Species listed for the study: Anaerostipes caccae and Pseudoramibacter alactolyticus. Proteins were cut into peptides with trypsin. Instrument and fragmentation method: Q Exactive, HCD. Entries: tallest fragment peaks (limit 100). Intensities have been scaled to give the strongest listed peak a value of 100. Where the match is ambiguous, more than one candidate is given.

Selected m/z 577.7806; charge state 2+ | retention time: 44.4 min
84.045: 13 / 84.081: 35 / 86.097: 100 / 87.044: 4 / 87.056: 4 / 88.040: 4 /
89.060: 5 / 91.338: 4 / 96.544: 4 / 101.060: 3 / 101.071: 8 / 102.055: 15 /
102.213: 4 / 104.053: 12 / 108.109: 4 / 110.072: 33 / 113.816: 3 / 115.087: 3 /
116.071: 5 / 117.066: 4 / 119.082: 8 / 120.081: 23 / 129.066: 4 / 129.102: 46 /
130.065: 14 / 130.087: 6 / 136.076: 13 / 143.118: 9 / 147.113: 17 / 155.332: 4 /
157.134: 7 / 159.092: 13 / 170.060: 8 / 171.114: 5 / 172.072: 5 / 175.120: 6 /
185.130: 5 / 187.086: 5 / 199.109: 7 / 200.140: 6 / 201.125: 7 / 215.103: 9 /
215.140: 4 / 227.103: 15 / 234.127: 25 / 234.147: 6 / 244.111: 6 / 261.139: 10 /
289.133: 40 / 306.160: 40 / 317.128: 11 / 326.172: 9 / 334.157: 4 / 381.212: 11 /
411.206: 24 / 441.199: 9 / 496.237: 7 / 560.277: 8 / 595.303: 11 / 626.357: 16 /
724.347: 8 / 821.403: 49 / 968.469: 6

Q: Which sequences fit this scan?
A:
- WFPEVDFSK [99%]

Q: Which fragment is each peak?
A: 84.045 Imm-E-H2O, 84.081 Imm-K-NH3, 88.040 Imm-D, 102.055 Imm-E, 120.081 Imm-F, 129.102 y1-H2O, 130.087 y1-NH3, 147.113 y1, 159.092 Imm-W, 234.147 y2, 306.160 a2, 326.172 int PEV, 334.157 b2, 381.212 y3, 411.206 y7 2+, 441.199 int PEVD, 496.237 y4, 595.303 y5, 724.347 y6, 821.403 y7, 968.469 y8

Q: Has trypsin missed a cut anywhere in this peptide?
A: No missed sites.

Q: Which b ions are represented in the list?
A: b2.